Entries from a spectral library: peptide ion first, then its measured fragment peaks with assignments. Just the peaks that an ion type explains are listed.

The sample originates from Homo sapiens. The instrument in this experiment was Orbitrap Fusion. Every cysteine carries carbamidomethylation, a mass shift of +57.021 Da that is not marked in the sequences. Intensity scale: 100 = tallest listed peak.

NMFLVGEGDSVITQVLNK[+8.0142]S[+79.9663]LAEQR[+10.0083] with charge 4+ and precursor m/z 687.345
120.079 = 51.8 imm. F,
159.074 = 17.4 internal-GE-CO,
185.126 = 16.0 y1,
187.069 = 16.7 internal-GE,
218.093 = 38.7 a2,
230.110 = 31.9 internal-TQ,
233.162 = 30.1 internal-FL-CO,
246.088 = 37.3 b2,
261.156 = 23.5 internal-FL,
313.182 = 40.7 y2,
359.118 = 14.8 internal-GEGD,
393.154 = 98.3 b3,
442.221 = 23.5 y3,
506.234 = 42.1 b4,
513.258 = 48.0 y4,
578.786 = 16.1 y9(2+),
605.303 = 32.1 b5,
626.339 = 24.5 y5,
683.833 = 15.6 y11-NH3(2+),
693.883 = 50.7 y12-H3PO4(2+),
695.361 = 56.9 y6-H3PO4,
742.871 = 48.9 y12(2+),
750.424 = 100.0 y13-H3PO4(2+),
799.413 = 60.9 y13(2+),
848.951 = 14.4 y14(2+),
945.504 = 32.4 y8-H3PO4,
978.477 = 16.8 y17(2+),
1022.521 = 20.7 y19-H3PO4(2+),
1032.426 = 16.7 b10-H2O,
1058.585 = 35.5 y9-H3PO4,
1071.523 = 15.1 y19(2+),
1156.570 = 17.2 y9
Chance of being right: 0.99

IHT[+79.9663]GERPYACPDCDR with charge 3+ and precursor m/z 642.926
175.117 = 17.1 y1,
223.152 = 8.9 a2,
251.147 = 42.5 b2,
334.183 = 6.8 b3-H3PO4,
450.170 = 17.1 y3,
605.222 = 42.0 y14(3+),
610.262 = 21.4 p-H3PO4(3+),
655.264 = 5.5 y10(2+),
662.245 = 16.6 y5,
748.293 = 35.1 y12(2+),
789.811 = 100.0 y13-H3PO4(2+),
822.271 = 4.6 y6,
858.339 = 10.9 y14-H3PO4(2+),
1153.417 = 9.5 y9
Chance of being right: 0.99